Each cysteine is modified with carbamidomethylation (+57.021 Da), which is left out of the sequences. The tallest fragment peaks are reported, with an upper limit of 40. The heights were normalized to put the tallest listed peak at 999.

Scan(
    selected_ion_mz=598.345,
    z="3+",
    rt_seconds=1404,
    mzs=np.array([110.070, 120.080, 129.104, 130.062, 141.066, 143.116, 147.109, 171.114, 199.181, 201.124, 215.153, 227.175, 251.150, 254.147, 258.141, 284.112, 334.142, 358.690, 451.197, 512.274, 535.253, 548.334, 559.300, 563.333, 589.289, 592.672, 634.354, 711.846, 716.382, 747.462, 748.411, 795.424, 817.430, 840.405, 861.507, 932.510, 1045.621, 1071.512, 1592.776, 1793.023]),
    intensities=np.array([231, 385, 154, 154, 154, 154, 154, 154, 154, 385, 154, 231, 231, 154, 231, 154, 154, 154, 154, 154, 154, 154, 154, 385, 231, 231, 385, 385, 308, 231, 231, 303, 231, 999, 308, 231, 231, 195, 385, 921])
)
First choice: HLVNANVINAISKPFR [very likely, 90%]
Mods: none
Elemental formula: C81H133N25O21
Intensity explained: 29%
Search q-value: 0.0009
Order not shown by the fragments: H1-L2, V3-V7, N9-A10, I11-R16
Annotation:
mz,ion
110.070,H immonium
120.080,F immonium
251.150,b2
592.672,prec-NH3+++
747.462,y6
748.411,b7
861.507,b8
1045.621,y9
1793.023,prec

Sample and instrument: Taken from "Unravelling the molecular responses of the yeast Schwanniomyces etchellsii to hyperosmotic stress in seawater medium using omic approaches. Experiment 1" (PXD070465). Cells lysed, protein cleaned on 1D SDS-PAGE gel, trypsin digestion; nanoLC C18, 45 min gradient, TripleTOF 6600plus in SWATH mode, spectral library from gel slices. Sample conditions: organism: Schwanniomyces etchellsii; strain: CECT 11406; material: yeast cells. Peptides were generated by digestion with trypsin. These spectra were measured on TripleTOF 6600+.